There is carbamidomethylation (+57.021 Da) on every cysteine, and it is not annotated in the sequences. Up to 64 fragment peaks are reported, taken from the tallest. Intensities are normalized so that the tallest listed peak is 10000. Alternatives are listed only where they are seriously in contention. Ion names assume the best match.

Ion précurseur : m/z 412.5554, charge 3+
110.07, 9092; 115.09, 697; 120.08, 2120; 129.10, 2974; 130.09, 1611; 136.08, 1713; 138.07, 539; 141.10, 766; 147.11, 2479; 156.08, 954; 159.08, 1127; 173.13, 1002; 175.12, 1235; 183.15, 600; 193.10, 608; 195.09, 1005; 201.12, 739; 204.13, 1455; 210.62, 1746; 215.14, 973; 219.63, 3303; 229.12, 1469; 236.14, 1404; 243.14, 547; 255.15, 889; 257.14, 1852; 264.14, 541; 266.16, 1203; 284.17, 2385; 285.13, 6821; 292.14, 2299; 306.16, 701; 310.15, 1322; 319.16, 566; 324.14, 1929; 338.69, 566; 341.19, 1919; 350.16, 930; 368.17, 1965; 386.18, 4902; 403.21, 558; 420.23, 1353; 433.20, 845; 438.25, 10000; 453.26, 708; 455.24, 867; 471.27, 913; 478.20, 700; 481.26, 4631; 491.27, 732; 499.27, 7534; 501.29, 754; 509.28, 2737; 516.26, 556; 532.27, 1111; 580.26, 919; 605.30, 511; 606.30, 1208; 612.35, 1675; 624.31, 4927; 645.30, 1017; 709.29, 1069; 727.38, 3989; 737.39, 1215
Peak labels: 147.11 -> y(1), 284.17 -> y(2), 341.19 -> y(3), 438.25 -> y(4), 219.63 -> y(4)²⁺, 509.28 -> y(5), 255.15 -> y(5)²⁺, 624.31 -> y(6), 737.39 -> y(7), 285.13 -> b(2), 386.18 -> b(3), 499.27 -> b(4), 612.35 -> b(5), 727.38 -> b(6), 129.10 -> y(1)-H2O, 130.09 -> y(1)-NH3, 266.16 -> y(2)-H2O, 420.23 -> y(4)-H2O, 606.30 -> y(6)-H2O, 368.17 -> b(3)-H2O, 481.26 -> b(4)-H2O, 257.14 -> a(2), 471.27 -> a(4), 195.09 -> int(GH), 201.12 -> int(LD-CO), 215.14 -> int(TI), 229.12 -> int(LD), 292.14 -> int(PGH), 110.07 -> imm(H), 120.08 -> imm(F)
Matches:
* HFTILDAPGHK: 99%
Modifications: none; Calculated monoisotopic mass: 1234.6459 Da; Precursor error: -1.2 ppm; Cleavages seen: 9 of 10; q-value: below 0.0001

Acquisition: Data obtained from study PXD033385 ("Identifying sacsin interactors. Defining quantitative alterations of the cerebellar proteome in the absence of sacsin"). The study's record names Homo sapiens and Mus musculus. Proteins were cut into peptides with trypsin. Dissociation method: HCD.